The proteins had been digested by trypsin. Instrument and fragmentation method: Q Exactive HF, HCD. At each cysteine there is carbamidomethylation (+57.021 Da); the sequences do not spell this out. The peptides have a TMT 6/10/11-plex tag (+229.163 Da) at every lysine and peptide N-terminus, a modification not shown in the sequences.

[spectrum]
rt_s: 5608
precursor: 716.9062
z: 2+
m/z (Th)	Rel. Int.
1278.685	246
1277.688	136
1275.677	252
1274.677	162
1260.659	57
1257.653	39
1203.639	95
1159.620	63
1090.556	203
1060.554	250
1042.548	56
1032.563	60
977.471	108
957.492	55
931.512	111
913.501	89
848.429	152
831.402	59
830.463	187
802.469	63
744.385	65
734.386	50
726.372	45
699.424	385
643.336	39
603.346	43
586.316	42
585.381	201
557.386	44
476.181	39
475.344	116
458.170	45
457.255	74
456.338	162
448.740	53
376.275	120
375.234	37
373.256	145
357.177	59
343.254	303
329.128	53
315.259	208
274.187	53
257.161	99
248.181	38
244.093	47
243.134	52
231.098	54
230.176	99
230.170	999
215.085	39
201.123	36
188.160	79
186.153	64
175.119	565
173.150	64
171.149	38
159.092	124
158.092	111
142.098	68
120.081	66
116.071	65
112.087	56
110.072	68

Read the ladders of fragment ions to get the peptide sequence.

The neutral mass of the precursor (m/z 716.9062, 2+) is 1431.798 Da.

y series | from C-terminus | start H2O + H+ (19.018):
y1 175.119: +156.101 = R
y2 274.187: +99.068 = V
y3 373.256: +99.069 = V
y5 603.346: +230.090 = a gap that may be E + T, or M + V (this step gives no order)
y6 734.386: +131.040 = M
y7 848.429: +114.043 = N
y8 977.471: +129.042 = E
y9 1090.556: +113.085 = L/I
Subtracting the last y ion from MH+: 342.25 = L/I with the terminal +229.16

b ions, from the N-terminus, starting at a proton (1.007):
b1 343.254: +342.247 = L/I with the terminal +229.16
b2 456.338: +113.084 = L/I
b3 585.381: +129.043 = E
b4 699.424: +114.043 = N
b5 830.463: +131.039 = M
b6 931.512: +101.049 = T
b7 1060.554: +129.042 = E
b8 1159.620: +99.066 = V
Whole peptide (MH+, less water) minus the last b ion: 255.17 = a gap that may be R + V (this step gives no order)

matched_peptide = LLENMTEVVR; calculated_mass = 1431.796 Da. The ladders do not distinguish L from I.

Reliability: 0.99
Identified fragments: 175.119 y1 +R, 274.187 y2 +V, 373.256 y3 +V, 603.346 y5 +TE, 734.386 y6 +M, 848.429 y7 +N, 977.471 y8 +E, 1090.556 y9 +L, 343.254 b1 +L, 456.338 b2 +L, 585.381 b3 +E, 699.424 b4 +N, 830.463 b5 +M, 931.512 b6 +T, 1060.554 b7 +E, 1159.620 b8 +V, 158.092 y1-17, 257.161 y2-17, 586.316 y5-17, 831.402 y7-17, 913.501 b6-18, 1042.548 b7-18, 315.259 a1, 557.386 a3, 802.469 a5, 1032.563 a7, 231.098 int. TE, 243.134 int. LE, 244.093 int. EN, 357.177 int. LEN, 476.181 int. ENMT, 112.087 R-17 immonium, 230.170 whole tag